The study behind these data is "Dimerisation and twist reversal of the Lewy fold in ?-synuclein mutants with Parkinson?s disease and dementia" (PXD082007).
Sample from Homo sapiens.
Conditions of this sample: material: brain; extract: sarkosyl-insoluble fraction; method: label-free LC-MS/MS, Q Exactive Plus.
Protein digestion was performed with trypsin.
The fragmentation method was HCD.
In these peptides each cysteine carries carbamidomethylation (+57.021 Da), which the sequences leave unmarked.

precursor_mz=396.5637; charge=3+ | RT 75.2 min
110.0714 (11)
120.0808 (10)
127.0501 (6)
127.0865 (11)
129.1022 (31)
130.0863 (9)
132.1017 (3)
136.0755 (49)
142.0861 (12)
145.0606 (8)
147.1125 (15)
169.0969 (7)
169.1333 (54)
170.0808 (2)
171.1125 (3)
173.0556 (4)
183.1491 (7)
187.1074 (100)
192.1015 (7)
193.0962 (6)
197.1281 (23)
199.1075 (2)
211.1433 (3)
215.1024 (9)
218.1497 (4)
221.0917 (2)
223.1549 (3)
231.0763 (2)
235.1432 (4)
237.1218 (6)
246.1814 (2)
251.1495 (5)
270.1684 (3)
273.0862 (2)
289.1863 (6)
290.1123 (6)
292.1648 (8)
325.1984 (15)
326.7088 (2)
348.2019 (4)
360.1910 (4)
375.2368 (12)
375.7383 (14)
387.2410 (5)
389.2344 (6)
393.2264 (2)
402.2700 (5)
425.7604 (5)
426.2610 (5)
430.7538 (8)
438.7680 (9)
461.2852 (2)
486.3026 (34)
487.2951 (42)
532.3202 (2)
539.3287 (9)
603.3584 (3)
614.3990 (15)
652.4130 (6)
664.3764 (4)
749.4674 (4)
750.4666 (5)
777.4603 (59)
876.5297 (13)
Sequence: DVPVYKPRTL
Est. probability: 0.99
PTMs: none
Share of listed intensity explained: 60%
Protein match: Choline dehydrogenase, mitochondrial (CHDH, Q8NE62)
Organism: Homo sapiens
Precursor neutral mass: 1186.669 Da
Peptide ends: one end was not made by the enzyme
Order not fixed by the main ion series: D1-V2, P7-T9
Matched peaks: y1 = 132.1017, immonium Y = 136.0755, internal-VP-CO = 169.1333, a2 = 187.1074, internal-VP = 197.1281, b2 = 215.1024, y4-NH3(2+) = 235.1432, internal-YK = 292.1648, y8(3+) = 325.1984, internal-PVY = 360.1910, y6(2+) = 389.2344, y7(2+) = 438.7680, y4 = 486.3026, y8(2+) = 487.2951, y5 = 614.3990, y6 = 777.4603, y7 = 876.5297